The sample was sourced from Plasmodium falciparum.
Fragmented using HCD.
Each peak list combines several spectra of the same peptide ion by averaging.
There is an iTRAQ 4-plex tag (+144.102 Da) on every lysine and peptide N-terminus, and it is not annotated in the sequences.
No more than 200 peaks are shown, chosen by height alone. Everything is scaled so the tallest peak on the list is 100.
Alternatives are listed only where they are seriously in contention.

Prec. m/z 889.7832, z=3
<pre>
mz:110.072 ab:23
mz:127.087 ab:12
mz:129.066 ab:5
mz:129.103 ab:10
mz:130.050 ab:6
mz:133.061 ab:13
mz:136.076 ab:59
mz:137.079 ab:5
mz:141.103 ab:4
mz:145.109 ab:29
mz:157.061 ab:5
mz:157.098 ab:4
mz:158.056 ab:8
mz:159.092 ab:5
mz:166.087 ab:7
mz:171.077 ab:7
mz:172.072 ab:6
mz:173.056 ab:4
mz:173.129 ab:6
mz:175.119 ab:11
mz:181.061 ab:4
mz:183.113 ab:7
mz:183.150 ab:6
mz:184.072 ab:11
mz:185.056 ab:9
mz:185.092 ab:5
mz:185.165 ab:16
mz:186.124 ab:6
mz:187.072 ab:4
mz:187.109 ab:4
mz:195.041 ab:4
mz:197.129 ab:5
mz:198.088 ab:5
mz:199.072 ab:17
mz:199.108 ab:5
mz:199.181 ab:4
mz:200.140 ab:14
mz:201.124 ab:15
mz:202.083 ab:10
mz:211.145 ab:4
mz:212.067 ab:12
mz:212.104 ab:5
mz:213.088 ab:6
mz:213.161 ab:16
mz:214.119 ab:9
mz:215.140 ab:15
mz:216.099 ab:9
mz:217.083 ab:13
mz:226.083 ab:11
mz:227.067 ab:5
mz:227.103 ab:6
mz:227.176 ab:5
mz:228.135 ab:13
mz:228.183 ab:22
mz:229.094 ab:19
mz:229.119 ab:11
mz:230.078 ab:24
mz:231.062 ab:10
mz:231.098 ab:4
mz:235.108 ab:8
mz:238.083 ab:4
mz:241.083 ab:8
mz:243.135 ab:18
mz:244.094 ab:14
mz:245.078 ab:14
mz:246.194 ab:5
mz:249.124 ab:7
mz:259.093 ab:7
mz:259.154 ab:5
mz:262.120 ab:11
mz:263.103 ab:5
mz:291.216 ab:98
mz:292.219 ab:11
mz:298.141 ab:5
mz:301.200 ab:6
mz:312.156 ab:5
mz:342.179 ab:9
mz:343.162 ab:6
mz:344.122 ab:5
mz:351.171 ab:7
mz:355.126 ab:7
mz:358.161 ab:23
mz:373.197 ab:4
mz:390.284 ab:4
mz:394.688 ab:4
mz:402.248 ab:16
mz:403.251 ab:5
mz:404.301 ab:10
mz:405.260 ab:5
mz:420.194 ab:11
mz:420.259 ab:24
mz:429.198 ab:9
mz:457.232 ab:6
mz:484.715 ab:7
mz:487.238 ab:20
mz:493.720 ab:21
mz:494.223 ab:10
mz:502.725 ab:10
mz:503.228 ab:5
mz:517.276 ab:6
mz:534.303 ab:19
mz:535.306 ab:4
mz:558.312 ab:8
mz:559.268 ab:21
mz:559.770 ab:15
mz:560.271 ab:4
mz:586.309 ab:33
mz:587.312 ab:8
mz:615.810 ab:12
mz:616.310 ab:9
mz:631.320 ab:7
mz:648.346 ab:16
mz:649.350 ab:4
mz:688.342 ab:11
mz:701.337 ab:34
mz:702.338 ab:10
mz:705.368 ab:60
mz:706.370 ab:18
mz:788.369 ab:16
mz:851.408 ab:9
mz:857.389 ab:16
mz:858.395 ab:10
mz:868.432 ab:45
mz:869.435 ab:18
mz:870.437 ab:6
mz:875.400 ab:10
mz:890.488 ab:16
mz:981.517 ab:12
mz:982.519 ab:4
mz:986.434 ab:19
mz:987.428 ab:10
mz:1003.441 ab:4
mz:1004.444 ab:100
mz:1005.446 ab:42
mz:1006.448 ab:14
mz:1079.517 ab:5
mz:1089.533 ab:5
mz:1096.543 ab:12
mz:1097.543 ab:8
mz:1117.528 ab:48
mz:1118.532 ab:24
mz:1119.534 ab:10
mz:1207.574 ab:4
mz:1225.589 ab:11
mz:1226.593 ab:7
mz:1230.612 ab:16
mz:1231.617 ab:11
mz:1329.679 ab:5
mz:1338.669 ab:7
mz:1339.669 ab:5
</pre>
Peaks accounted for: Y immonium (136.08), Y immonium M+1 (137.08), tag ion (145.11), int GN (172.07), int LV-CO (185.17), int NV-CO (186.12), int SE-H2O (199.07), int IL-CO (199.18), int DI-CO (201.12), int LV (213.16), int NV (214.12), int EI-CO (215.14), int NE-CO (216.10), int SE (217.08), int NE-H2O (226.08), int ED-H2O (227.07), int IL (227.18), int NN (229.09), int DI (229.12), int EI (243.14), int NE (244.09), int ED (245.08), b1 (259.15), y1 (291.22), y1 M+1 (292.22), int LED (358.16), b2 (373.20), y2-H2O (402.25), y2-H2O M+1 (403.25), y2 (420.26), int VLED (457.23), b3 (487.24), y3-NH3 (517.28), y3 (534.30), y3 M+1 (535.31), a4 (558.31), b4 (586.31), b4 M+1 (587.31), y4-NH3 (631.32), y4 (648.35), y4 M+1 (649.35), y5-NH3 (688.34), b5 (701.34), b5 M+1 (702.34), y5 (705.37), y5 M+1 (706.37), b6 (788.37), y6-NH3 (851.41), b7-H2O (857.39), b7-H2O M+1 (858.40), y6 (868.43), y6 M+1 (869.44), y6 M+2 (870.44), b7 (875.40), y7 (981.52), y7 M+1 (982.52), b8-H2O (986.43), b8-H2O M+1 (987.43), b8 (1004.44), b8 M+1 (1005.45), b8 M+2 (1006.45), y8-NH3 (1079.52), a9 (1089.53), y8 (1096.54), y8 M+1 (1097.54), b9 (1117.53), b9 M+1 (1118.53), b9 M+2 (1119.53), y9-H2O (1207.57), y9 (1225.59), y9 M+1 (1226.59), b10 (1230.61), b10 M+1 (1231.62), b11 (1329.68), y10 (1338.67), y10 M+1 (1339.67)
Candidates, best first:
1. NNNVDSSEILVLEDIYGNNEK: very strong, 99%
Monoisotopic mass: 2666.3279 Da
Matched intensity: 68%
Cleavages seen: 20 of 20
Order not fixed by the main ion series: none